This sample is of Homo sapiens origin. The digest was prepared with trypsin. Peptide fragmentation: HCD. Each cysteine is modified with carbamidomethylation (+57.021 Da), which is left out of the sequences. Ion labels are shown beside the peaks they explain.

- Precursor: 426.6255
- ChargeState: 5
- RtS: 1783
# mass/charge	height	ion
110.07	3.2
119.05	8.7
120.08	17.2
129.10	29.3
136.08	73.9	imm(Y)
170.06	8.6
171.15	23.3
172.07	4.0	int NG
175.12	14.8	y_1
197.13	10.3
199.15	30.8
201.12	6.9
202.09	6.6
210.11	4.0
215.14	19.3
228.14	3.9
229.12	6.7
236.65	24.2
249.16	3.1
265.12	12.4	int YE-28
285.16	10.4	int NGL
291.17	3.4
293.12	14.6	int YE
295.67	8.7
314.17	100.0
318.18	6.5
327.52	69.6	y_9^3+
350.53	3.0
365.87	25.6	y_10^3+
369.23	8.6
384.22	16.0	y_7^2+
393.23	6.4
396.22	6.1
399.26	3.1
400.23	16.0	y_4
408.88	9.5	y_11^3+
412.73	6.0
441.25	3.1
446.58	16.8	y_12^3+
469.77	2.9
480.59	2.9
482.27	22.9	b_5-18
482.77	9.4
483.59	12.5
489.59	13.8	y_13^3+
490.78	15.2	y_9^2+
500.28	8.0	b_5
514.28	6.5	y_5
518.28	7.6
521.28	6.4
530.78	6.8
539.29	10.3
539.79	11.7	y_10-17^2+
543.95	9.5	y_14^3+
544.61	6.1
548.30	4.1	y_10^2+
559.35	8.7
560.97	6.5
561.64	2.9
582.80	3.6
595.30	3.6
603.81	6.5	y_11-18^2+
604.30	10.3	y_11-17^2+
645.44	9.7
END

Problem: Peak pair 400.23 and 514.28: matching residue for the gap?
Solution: The peaks are 114.05 apart, matching asparagine (N) with residue mass 114.04.

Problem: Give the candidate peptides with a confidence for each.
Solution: SKNGLYEIEN(deam)GRPRNPAGR
How sure: almost certain, 99%

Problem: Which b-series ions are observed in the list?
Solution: b5.